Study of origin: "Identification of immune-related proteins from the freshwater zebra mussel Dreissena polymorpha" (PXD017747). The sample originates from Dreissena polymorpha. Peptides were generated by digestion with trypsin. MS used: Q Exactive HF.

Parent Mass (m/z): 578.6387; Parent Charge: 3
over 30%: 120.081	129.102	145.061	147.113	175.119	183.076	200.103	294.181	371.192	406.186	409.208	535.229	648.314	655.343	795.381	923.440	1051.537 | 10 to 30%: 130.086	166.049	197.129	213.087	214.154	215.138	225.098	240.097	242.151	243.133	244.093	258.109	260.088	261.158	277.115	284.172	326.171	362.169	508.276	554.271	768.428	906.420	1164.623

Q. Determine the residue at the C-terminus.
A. R (arginine).

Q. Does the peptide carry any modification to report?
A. Yes, the peptide has carbamidomethylation on C13.

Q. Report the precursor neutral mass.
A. Neutral mass: 1732.894 Da; formula: (m/z − 1.00728) × 3.

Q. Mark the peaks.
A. 175.119 = y1 +R, 406.186 = y3 +AC[Carbamidomethyl], 535.229 = y4 +E, 648.314 = y5 +I, 795.381 = y6 +F, 923.440 = y7 +Q, 1051.537 = y8 +K, 1164.623 = y9 +L, 200.103 = b2 +AQ, 906.420 = y7-NH3, 183.076 = b2-NH3, 214.154 = int QL-CO, 215.138 = int LE-CO, 240.097 = int EQ-H2O, 242.151 = int QL, 243.133 = int LE, 258.109 = int EQ, 261.158 = int FI, 371.192 = int QLE, 120.081 = F immonium

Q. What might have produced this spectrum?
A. AQLEQLKQFIEAC[Carbamidomethyl]R - 99%

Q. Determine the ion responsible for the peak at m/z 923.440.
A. The signal at m/z 923.440 corresponds to y7, namely the last 7 residues (QFIEACR), charge 1+.